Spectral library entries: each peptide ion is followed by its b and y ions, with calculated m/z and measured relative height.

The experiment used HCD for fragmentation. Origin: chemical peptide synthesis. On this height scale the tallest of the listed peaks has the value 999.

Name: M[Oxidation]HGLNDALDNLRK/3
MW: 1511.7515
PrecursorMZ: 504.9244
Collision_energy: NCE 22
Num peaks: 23
147.113 96 y1+
265.674 202 y4++
285.102 324 b2+
323.188 103 y5++
342.123 26 b3+
342.642 144 b6++
378.161 187 b7++
379.730 153 y6++
415.248 391 y7++
416.298 35 y3+
434.703 35 b8++
455.207 20 b4+
492.216 31 b9++
529.783 64 y9++
569.250 34 b5+
586.325 78 y10++
614.836 999 y11++
645.368 444 y5+
683.365 232 y12++
755.314 338 b7+
758.452 189 y6+
868.398 34 b8+
983.425 49 b9+

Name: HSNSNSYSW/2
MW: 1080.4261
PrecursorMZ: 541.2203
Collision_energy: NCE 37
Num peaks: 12
205.097 999 y1+
225.098 320 b2+
270.612 13 b5++
292.129 692 y2+
314.128 61 b6++
339.141 108 b3+
426.173 114 b4+
439.175 10 b8++
540.216 230 b5+
627.248 455 b6+
790.311 113 b7+
877.344 69 b8+

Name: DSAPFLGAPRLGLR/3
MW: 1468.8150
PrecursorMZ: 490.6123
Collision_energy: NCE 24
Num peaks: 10
175.119 4 y1+
203.066 57 b2+
274.103 17 b3+
356.235 3 y6++
391.753 10 y7++
420.264 81 y8++
476.806 95 y9++
550.340 127 y10++
598.867 999 y11++
634.385 175 y12++

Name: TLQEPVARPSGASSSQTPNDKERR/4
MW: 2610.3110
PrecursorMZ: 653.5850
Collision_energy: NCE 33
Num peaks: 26
166.114 9 y2++
175.119 46 y1+
215.139 161 b2+
294.682 154 y4++
331.220 40 y2+
343.198 68 b3+
352.196 5 y5++
457.744 29 y7++
460.263 3 y3+
472.240 35 b4+
508.268 14 y8++
572.947 6 y16+++
588.358 6 y4+
615.813 12 y10++
624.981 23 y17+++
648.660 58 y18+++
659.329 5 y11++
681.682 45 y19+++
702.845 8 y12++
714.033 999 y20+++
757.047 383 y21+++
766.874 9 y14++
799.734 746 y22+++
810.390 6 y15++
837.428 19 y23+++
858.917 52 y16++

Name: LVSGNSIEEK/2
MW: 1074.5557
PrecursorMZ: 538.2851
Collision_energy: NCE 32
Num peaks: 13
147.113 28 y1+
213.160 191 b2+
276.155 44 y2+
300.192 15 b3+
405.198 73 y3+
432.209 3 y8++
481.743 7 y9++
518.282 33 y4+
605.314 42 y5+
719.357 37 y6+
776.378 109 y7+
863.411 999 y8+
962.479 85 y9+

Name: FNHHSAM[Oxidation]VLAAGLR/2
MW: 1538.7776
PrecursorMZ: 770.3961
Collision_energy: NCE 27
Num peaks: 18
175.119 60 y1+
345.224 75 y3+
399.178 544 b3+
416.262 82 y4+
487.299 95 y5+
536.236 308 b4+
571.311 458 y11++
600.383 47 y6+
623.268 143 b5+
626.798 47 b12++
639.840 999 y12++
694.306 82 b6+
696.862 157 y13++
699.451 93 y7+
917.524 222 y9+
1004.556 602 y10+
1053.493 65 b9+
1141.615 493 y11+

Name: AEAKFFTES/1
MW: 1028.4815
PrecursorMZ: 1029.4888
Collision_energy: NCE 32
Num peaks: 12
201.087 357 b2+
235.092 18 y2+
272.124 224 b3+
336.140 64 y3+
400.219 266 b4+
483.209 23 y4+
547.287 999 b5+
694.356 391 b6+
758.372 172 y6+
795.404 113 b7+
829.409 113 y7+
924.446 105 b8+

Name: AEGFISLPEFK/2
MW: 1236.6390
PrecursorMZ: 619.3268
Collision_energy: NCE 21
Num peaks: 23
147.113 49 y1+
201.087 632 b2+
258.108 225 b3+
294.181 83 y2+
405.177 470 b4+
417.242 38 y7++
423.224 14 y3+
490.776 26 y8++
518.261 351 b5+
519.287 114 y9++
520.277 539 y4+
583.808 59 y10++
605.293 82 b6+
633.361 186 y5+
718.377 119 b7+
720.393 999 y6+
815.430 7 b8+
833.477 704 y7+
944.472 18 b9+
980.545 83 y8+
1037.567 579 y9+
1091.541 15 b10+
1166.609 4 y10+